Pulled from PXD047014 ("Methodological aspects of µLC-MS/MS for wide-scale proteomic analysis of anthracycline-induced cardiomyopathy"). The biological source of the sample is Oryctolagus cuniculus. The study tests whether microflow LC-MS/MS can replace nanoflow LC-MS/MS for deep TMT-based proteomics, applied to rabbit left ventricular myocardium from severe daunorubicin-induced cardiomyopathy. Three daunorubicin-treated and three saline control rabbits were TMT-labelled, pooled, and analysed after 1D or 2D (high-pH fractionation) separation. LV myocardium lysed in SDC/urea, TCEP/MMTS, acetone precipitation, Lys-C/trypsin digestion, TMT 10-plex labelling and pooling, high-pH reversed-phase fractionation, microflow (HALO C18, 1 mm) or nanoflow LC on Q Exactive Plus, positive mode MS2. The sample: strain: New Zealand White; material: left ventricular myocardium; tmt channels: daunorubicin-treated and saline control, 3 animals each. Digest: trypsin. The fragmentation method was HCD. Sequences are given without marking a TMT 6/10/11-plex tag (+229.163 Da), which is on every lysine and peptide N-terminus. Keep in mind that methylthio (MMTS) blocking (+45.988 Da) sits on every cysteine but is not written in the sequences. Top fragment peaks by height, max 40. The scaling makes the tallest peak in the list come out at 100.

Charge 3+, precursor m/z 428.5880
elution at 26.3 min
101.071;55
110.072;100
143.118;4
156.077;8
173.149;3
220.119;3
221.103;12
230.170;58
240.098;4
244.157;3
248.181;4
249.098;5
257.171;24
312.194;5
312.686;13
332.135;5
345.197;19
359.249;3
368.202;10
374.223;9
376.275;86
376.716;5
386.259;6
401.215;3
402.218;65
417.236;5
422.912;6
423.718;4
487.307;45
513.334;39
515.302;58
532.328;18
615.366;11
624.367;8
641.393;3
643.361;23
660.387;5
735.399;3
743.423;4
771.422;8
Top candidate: DGLQQHK
Match probability: 0.99
Modifications: only the fixed ones; Precursor error: +1.7 ppm; Intensity explained: 86%; Protein's organism: Oryctolagus cuniculus; Observed mass: 1282.742 Da; Order not fixed by the main ion series: none
Peak assignments: 376.275: y1, 513.334: y2, 257.171: y2 2+, 641.393: y3, 345.197: b1, 402.218: b2, 515.302: b3, 643.361: b4, 771.422: b5, 359.249: y1-NH3, 624.367: y3-NH3, 312.686: y3-NH3 2+, 376.716: y4-NH3 2+, 374.223: a2, 487.307: a3, 615.366: a4, 743.423: a5, 422.912: prec-NH3 3+, 101.071: imm Q, 110.072: imm H, 230.170: cleaved tag